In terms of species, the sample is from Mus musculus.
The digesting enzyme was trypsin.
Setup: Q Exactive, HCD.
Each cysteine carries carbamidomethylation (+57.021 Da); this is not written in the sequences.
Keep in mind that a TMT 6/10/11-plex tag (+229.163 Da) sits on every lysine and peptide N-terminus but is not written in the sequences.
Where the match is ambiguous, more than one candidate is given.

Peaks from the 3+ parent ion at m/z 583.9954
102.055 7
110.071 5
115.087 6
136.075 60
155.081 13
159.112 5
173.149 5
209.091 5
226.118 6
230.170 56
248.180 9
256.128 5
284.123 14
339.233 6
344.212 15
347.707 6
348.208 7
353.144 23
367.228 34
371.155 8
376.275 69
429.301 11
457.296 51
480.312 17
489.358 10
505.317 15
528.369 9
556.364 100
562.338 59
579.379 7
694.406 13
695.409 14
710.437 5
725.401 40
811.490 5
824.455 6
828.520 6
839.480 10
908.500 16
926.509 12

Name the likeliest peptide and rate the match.
NLVPGESVYGEK (very strong, 99%)

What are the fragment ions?
376.275 = y1, 505.317 = y2, 562.338 = y3, 725.401 = y4, 344.212 = b1, 457.296 = b2, 556.364 = b3, 710.437 = b5, 839.480 = b6, 926.509 = b7, 908.500 = b7-H2O, 429.301 = a2, 528.369 = a3, 811.490 = a6, 155.081 = internal PG, 284.123 = internal PGE, 371.155 = internal PGES, 102.055 = Imm-E, 136.075 = Imm-Y, 230.170 = intact tag

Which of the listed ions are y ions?
y1, y2, y3 and y4.